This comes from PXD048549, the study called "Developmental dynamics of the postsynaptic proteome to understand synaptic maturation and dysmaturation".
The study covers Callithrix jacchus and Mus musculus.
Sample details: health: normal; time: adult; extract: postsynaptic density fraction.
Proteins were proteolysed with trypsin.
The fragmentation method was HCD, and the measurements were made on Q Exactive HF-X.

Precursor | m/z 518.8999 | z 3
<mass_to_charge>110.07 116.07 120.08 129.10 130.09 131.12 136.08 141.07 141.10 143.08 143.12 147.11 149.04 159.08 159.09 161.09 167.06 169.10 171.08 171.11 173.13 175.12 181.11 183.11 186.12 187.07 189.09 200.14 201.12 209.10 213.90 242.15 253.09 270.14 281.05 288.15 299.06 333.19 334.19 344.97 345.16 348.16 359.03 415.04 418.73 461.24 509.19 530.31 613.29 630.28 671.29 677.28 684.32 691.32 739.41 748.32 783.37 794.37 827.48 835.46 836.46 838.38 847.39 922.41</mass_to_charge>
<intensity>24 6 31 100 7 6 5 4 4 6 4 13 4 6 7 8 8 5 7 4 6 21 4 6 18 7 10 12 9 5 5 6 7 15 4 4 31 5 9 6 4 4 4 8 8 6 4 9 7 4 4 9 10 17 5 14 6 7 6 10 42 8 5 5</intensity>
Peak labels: 175.12 is y1 +R, 530.31 is y5, 691.32 is y6 +C[Carboxymethyl], 838.38 is y7 +F, 671.29 is y11(2+), 186.12 is a2, 110.07 is immonium H, 120.08 is immonium F
Match: NVHDNHFC[Carboxymethyl]AVNAR
Reliability: 90%
Close rivals: none
PTMs: carboxymethylation on C8
Molecular formula: C64H95N23O21S
Monoisotopic mass: 1553.6794 Da
Cleavages seen: 5 of 12
Measured neutral mass: 1553.678 Da
Order not fixed by the main ion series: N1-V2, H3-H6, A9-A12
Probable second peptide in the scan: STVASM[Oxidation]MHR (2+), giving 189.09 is b2, 288.15 is b3, 677.28 is y5, 748.32 is y6, 847.39 is y7